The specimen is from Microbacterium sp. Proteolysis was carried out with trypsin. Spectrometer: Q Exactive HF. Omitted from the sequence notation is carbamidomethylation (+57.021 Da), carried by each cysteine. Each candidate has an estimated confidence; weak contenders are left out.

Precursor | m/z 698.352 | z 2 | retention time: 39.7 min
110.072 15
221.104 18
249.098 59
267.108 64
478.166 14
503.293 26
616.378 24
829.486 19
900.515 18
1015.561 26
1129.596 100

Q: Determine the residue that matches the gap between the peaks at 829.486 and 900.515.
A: The interval measures 71.029 and matches alanine (A), residue mass 71.037.

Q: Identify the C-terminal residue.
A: It is arginine (R).

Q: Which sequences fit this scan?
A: EHNDANVISIGAR
How sure: 99%

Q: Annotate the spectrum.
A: immonium H at 110.07, b2-H2O at 249.10, b2 at 267.11, b4-H2O at 478.17, y5 at 503.29, y6 at 616.38, y8 at 829.49, y9 at 900.52, y10 at 1015.56, y11 at 1129.60

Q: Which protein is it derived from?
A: Ribose-5-phosphate isomerase B (DC432_06325, A0A2T7WQ86, Microbacterium testaceum), residues 102 to 114; the same sequence is also encoded elsewhere (other genes: 2).

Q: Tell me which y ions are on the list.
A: y5, y6, y8, y9, y10 and y11.

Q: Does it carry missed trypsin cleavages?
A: None present.

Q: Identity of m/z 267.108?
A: Ion b2 is the peak at m/z 267.108: the first 2 residues (EH), charge 1+.